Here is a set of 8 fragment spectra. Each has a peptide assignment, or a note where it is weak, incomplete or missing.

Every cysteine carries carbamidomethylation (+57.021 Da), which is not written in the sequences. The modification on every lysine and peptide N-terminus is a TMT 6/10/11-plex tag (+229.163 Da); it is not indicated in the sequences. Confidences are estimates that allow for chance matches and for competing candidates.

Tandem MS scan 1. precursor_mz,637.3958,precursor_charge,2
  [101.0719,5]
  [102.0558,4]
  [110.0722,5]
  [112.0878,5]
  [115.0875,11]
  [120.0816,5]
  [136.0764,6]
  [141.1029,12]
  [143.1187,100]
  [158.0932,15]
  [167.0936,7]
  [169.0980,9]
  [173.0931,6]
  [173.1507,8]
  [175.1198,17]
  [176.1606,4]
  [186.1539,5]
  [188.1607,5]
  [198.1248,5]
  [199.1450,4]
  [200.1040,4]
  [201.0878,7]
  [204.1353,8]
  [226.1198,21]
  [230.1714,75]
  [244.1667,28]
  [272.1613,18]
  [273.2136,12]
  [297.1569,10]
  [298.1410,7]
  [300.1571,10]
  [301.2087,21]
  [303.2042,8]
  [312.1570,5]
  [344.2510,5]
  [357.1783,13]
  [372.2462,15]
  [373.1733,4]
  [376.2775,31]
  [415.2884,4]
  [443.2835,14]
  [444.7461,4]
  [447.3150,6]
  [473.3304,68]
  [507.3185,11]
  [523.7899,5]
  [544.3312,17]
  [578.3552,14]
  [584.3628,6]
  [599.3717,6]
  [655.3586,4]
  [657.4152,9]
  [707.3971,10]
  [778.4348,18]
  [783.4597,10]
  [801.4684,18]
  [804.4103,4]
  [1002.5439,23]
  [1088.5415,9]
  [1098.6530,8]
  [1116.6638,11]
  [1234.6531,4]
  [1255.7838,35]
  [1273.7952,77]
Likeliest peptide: no peptide assigned

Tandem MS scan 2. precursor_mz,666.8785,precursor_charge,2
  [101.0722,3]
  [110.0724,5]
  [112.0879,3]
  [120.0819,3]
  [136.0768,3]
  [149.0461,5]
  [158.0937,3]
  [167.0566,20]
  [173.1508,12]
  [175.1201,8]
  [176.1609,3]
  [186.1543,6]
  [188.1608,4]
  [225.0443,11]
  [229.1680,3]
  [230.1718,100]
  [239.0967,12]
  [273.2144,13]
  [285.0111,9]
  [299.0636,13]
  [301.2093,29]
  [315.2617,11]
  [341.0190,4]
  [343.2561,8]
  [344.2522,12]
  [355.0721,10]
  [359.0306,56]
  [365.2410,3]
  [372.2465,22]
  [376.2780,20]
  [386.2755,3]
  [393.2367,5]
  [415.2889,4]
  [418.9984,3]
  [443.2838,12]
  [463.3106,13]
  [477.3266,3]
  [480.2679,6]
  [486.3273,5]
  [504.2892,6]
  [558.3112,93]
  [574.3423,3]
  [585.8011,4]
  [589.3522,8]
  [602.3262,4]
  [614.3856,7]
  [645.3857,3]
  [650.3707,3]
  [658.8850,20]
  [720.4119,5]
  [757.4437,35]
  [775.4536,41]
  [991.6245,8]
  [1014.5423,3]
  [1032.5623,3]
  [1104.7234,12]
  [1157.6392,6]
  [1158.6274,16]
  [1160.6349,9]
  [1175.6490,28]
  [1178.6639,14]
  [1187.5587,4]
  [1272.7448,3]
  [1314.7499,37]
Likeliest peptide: AAADP[+15.9949]AQSK
Confidence: 75%
Identified fragments: {"101.0722": "immonium Q", "230.1718": "whole tag", "273.2144": "a1", "301.2093": "b1", "344.2522": "a2", "372.2465": "b2", "376.2780": "y1", "415.2889": "a3", "443.2838": "b3", "463.3106": "y2", "558.3112": "b4", "574.3423": "y3-NH3", "645.3857": "y4-NH3", "757.4437": "y5-H2O", "775.4536": "y5", "1014.5423": "y8-H2O", "1032.5623": "y8"}

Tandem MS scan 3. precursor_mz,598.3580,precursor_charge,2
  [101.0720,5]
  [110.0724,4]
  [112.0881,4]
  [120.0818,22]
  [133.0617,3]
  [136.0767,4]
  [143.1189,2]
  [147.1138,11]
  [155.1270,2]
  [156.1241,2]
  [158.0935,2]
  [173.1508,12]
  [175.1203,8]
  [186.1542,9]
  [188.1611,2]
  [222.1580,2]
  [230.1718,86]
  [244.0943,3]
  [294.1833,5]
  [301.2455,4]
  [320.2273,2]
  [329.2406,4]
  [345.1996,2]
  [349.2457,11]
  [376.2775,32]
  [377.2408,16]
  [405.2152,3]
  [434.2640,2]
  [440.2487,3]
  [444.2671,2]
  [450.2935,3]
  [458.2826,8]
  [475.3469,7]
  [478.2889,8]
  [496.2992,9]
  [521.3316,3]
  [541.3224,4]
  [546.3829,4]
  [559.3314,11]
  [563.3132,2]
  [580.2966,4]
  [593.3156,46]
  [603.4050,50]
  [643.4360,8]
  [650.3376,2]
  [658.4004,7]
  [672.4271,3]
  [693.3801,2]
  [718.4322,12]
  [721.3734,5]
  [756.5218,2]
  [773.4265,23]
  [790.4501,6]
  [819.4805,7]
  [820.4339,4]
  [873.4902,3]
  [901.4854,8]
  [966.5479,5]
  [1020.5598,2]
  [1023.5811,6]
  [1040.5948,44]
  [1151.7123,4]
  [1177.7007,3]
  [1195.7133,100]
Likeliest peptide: FTN[+0.9840]GAVK
Confidence: 99%
Identified fragments: {"120.0818": "immonium F", "230.1718": "whole tag", "244.0943": "internal N[+0.9840]GA", "349.2457": "a1", "376.2775": "y1", "377.2408": "b1", "450.2935": "a2", "475.3469": "y2", "478.2889": "b2", "546.3829": "y3", "593.3156": "b3", "603.4050": "y4", "650.3376": "b4", "693.3801": "a5", "718.4322": "y5", "721.3734": "b5", "819.4805": "y6", "1195.7133": "precursor"}

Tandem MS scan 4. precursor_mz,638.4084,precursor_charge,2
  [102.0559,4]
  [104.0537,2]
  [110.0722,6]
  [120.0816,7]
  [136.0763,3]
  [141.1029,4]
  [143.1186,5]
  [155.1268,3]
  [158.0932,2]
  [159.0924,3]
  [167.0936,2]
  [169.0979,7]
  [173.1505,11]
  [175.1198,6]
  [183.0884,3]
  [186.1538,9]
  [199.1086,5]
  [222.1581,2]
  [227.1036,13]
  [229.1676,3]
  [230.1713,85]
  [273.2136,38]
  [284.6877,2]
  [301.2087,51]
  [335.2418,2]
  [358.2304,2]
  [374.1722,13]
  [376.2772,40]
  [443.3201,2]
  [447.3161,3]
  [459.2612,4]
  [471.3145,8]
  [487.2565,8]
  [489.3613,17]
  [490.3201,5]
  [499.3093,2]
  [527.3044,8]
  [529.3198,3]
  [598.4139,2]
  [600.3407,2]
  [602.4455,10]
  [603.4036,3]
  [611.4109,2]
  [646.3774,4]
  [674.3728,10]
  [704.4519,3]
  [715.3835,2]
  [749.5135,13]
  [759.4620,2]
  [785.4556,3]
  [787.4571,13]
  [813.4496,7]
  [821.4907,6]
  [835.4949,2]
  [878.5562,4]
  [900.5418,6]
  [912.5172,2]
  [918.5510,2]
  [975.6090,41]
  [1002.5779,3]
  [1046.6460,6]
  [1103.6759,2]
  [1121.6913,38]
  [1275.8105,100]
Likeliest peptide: APEFLIK
Confidence: 99%
Identified fragments: {"102.0559": "immonium E", "120.0816": "immonium F", "230.1713": "whole tag", "273.2136": "a1", "301.2087": "b1", "374.1722": "internal PEF", "376.2772": "y1", "487.2565": "internal PEFL", "489.3613": "y2", "499.3093": "a3", "527.3044": "b3", "600.3407": "internal PEFLI", "602.4455": "y3", "646.3774": "a4", "674.3728": "b4", "749.5135": "y4", "759.4620": "a5", "787.4571": "b5", "878.5562": "y5", "900.5418": "b6", "975.6090": "y6", "1275.8105": "precursor"}

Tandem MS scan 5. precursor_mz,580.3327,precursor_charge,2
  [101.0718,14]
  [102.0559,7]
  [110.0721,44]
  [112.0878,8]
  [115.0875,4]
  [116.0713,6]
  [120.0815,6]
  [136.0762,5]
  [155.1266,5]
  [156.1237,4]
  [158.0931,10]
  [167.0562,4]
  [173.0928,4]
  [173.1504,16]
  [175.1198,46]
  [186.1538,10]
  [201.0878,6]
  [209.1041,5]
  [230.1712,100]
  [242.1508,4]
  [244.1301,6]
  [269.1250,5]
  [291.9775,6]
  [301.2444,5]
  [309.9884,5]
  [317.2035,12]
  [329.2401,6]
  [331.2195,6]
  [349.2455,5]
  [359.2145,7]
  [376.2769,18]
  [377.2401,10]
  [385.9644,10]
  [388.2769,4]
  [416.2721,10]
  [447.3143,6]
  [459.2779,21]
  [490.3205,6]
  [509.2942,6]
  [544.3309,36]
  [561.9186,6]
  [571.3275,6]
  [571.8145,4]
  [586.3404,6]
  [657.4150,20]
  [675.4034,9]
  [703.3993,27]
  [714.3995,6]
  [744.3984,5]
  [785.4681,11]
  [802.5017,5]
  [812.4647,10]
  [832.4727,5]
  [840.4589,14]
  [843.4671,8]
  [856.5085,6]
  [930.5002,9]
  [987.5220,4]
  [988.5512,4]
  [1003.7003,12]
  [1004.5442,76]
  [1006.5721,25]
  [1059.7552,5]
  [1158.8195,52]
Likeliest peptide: SVQLQAER
Confidence: 99%
Identified fragments: {"101.0718": "immonium Q", "102.0559": "immonium E", "112.0878": "immonium R-NH3", "158.0931": "y1-NH3", "175.1198": "y1", "230.1712": "whole tag", "317.2035": "b1", "388.2769": "a2", "416.2721": "b2", "544.3309": "b3", "571.3275": "precursor-H2O 2+", "657.4150": "b4", "744.3984": "y6", "785.4681": "b5", "843.4671": "y7", "856.5085": "b6"}

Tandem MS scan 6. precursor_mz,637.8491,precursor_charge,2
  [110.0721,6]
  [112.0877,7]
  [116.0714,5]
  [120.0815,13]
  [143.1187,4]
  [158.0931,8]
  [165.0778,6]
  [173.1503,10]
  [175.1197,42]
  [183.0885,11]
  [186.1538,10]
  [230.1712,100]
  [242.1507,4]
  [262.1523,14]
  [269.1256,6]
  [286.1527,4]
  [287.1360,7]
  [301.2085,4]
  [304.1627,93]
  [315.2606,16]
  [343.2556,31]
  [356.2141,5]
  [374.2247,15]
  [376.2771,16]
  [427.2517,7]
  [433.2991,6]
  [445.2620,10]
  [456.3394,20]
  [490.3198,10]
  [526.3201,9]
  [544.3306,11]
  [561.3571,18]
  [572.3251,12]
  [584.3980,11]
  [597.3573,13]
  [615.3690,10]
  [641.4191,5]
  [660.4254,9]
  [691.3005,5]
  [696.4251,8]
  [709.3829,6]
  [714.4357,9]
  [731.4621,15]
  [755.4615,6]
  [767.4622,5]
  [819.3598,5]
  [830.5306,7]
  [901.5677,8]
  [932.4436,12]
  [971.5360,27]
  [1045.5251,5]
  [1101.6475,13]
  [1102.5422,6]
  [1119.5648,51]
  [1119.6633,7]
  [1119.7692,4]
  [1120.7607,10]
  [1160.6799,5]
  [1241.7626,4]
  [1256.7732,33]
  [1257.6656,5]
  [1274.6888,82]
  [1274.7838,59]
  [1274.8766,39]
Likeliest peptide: LIQGNTDER
Confidence: 99%
Identified fragments: {"112.0877": "immonium R-NH3", "158.0931": "y1-NH3", "175.1197": "y1", "230.1712": "whole tag", "286.1527": "y2-H2O", "287.1360": "y2-NH3", "304.1627": "y2", "315.2606": "a1", "343.2556": "b1", "456.3394": "b2", "584.3980": "b3", "641.4191": "b4", "691.3005": "y6", "755.4615": "b5", "819.3598": "y7", "932.4436": "y8", "971.5360": "b7", "1274.6888": "precursor"}

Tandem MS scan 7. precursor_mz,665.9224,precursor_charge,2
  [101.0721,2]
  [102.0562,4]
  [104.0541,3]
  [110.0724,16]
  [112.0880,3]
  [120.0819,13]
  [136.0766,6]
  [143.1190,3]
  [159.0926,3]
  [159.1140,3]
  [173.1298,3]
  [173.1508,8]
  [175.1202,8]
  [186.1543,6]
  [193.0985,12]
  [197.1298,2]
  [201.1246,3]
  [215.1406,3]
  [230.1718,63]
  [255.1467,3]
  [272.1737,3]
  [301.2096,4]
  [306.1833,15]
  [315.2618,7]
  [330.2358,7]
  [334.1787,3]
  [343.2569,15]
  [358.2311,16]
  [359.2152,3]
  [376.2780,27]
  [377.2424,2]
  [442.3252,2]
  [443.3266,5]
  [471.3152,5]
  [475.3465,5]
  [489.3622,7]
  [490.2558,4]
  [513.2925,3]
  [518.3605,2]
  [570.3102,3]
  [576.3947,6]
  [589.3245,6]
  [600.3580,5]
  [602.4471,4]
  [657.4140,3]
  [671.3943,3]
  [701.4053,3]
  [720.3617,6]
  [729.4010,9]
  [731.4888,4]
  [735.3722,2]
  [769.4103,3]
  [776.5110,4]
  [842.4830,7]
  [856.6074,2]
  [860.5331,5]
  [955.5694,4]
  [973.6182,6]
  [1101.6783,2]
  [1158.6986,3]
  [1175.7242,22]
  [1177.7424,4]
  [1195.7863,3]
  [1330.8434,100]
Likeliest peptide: QIEELLK
Confidence: 99%
Identified fragments: {"101.0721": "immonium Q", "102.0562": "immonium E", "230.1718": "whole tag", "330.2358": "a1", "358.2311": "b1", "376.2780": "y1", "471.3152": "b2", "489.3622": "y2", "600.3580": "b3", "602.4471": "y3", "657.4140": "precursor-NH3 2+", "701.4053": "a4", "729.4010": "b4", "731.4888": "y4", "842.4830": "b5", "860.5331": "y5", "955.5694": "b6", "973.6182": "y6", "1330.8434": "precursor"}

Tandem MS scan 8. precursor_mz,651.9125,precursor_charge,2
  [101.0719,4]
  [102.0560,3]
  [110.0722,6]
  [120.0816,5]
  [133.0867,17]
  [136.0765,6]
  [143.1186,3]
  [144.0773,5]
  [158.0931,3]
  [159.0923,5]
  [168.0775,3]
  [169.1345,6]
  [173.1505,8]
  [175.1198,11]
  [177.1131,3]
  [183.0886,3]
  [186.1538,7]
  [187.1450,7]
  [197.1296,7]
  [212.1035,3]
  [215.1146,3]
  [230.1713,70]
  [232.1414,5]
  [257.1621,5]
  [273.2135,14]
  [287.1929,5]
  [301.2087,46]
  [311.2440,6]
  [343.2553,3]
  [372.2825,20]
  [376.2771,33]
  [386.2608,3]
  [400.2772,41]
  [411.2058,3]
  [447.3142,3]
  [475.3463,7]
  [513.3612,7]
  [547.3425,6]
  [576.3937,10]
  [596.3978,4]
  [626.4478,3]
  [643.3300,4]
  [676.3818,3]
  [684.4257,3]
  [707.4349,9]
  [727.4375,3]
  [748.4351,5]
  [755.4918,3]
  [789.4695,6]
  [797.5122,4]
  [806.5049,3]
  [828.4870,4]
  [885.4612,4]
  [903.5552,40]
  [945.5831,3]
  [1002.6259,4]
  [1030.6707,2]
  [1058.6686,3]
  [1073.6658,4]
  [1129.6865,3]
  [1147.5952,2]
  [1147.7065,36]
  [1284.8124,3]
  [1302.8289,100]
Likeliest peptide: AVPVMTVK
Confidence: 99%
Identified fragments: {"230.1713": "whole tag", "273.2135": "a1", "301.2087": "b1", "372.2825": "a2", "376.2771": "y1", "400.2772": "b2", "475.3463": "y2", "576.3937": "y3", "596.3978": "b4", "707.4349": "y4", "727.4375": "b5", "789.4695": "y5-NH3", "806.5049": "y5", "828.4870": "b6", "903.5552": "y6", "1002.6259": "y7", "1302.8289": "precursor"}

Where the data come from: Organism of origin: Cupriavidus necator H16. The peptides come from proteins digested with trypsin. Acquisition was done on Q Exactive. Fragment m/z values are singly charged equivalents where a charge could be assigned, and as recorded otherwise.